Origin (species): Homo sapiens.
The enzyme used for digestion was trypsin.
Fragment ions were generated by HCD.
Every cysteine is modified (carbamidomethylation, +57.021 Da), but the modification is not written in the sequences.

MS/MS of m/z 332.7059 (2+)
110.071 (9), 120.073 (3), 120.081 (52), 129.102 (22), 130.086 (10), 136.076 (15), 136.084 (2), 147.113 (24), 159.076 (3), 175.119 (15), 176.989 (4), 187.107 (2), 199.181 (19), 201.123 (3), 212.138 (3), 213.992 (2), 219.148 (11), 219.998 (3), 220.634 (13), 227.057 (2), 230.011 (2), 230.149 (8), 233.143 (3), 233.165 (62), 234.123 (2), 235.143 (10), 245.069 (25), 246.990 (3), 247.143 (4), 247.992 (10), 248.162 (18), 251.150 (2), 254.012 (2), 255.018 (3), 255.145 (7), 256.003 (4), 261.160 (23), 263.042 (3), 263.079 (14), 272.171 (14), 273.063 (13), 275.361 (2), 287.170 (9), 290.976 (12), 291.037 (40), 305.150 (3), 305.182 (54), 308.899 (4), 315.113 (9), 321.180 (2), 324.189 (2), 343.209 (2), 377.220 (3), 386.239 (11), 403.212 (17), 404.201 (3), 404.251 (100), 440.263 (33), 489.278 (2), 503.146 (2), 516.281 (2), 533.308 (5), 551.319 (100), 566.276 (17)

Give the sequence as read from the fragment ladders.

The precursor is at m/z 332.7059, its charge is 2+, and its neutral mass is 663.397 Da.

y-ion series, C-terminus onward, starting at 19.018 (water plus a proton):
y1 147.113: +128.095 = K
y2 248.162: +101.049 = T
y3 305.182: +57.020 = G
y4 404.251: +99.069 = V
y5 551.319: +147.068 = F
From: last y ion; to: whole peptide (MH+); difference: 113.09 = L/I

This spectrum was matched to IFVGTK, which has a computed mass of 663.396 Da. The mass differences alone cannot distinguish L from I.

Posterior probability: 0.99
Ion assignments:
immonium F	120.081
y1-H2O	129.102
y1-NH3	130.086
y1	147.113
internal GT	159.076
internal FV-CO	219.148
y2-H2O	230.149
a2	233.165
internal FV	247.143
y2	248.162
b2	261.160
y3-H2O	287.170
y3	305.182
p-NH3^2	324.189
y4-H2O	386.239
y4	404.251
y5-H2O	533.308
y5	551.319